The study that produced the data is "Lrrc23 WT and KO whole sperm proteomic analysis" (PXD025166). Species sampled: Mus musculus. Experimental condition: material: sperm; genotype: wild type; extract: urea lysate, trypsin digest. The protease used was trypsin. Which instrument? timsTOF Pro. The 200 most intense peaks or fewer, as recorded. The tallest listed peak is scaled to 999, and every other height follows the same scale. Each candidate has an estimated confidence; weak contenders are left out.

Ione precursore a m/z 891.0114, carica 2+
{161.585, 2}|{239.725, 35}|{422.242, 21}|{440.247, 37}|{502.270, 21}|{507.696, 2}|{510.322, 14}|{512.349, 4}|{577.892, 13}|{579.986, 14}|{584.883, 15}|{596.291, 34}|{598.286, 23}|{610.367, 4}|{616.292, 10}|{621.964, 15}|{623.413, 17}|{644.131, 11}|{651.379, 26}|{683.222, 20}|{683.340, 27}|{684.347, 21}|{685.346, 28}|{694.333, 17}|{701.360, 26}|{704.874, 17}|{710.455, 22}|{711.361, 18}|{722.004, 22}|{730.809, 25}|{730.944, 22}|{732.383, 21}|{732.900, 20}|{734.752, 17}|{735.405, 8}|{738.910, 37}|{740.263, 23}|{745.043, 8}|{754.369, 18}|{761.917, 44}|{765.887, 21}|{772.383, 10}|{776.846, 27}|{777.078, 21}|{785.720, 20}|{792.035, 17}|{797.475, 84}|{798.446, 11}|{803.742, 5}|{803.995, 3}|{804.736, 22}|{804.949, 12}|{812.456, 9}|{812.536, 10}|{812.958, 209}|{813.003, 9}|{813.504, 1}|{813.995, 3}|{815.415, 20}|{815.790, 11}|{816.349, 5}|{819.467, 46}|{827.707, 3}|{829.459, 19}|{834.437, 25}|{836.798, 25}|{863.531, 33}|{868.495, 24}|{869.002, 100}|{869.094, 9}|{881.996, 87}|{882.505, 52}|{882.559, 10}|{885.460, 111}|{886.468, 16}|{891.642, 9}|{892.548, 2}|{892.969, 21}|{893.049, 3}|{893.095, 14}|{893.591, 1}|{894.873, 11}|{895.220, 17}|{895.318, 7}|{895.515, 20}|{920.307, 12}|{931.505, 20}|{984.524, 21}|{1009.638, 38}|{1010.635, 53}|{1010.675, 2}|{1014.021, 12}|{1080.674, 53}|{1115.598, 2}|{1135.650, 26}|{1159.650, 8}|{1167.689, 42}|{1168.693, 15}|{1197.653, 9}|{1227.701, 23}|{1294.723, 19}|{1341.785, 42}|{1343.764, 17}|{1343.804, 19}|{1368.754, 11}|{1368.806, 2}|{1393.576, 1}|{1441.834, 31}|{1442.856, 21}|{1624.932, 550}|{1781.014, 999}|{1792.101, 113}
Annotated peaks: 422.242: b4-18 | 440.247: b4 | 596.291: b6-18 | 623.413: y5 | 683.340: b7-18 | 684.347: b7-18+i | 701.360: b7 | 704.874: b14^2 | 710.455: y6 | 754.369: b8-18 | 772.383: b8 | 797.475: y7 | 812.958: y16^2 | 881.996: prec-18^2 | 882.505: prec-18^2+i | 885.460: b9 | 886.468: b9+i | 984.524: b10 | 1009.638: y9 | 1080.674: y10 | 1167.689: y11 | 1168.693: y11+i | 1341.785: y13 | 1624.932: y16 | 1781.014: prec
Best hit: (+57.02)-VPSVSSSALVSSLHLLK (fairly high, 90%)
Modifications: carbamidomethylation on the N-terminus
Chemical formula: C79H137N21O25
Monoisotopic mass: 1780.0094 Da
Backbone bonds with an ion: 10 of 16
Protein: Coatomer subunit gamma-1 (Copg1, Q9QZE5)
Protein positions: 152-168
Species: Mus musculus
Neutral mass: 1780.008 Da
Order not fixed by the main ion series: P2-V4, L13-H14, L15-K17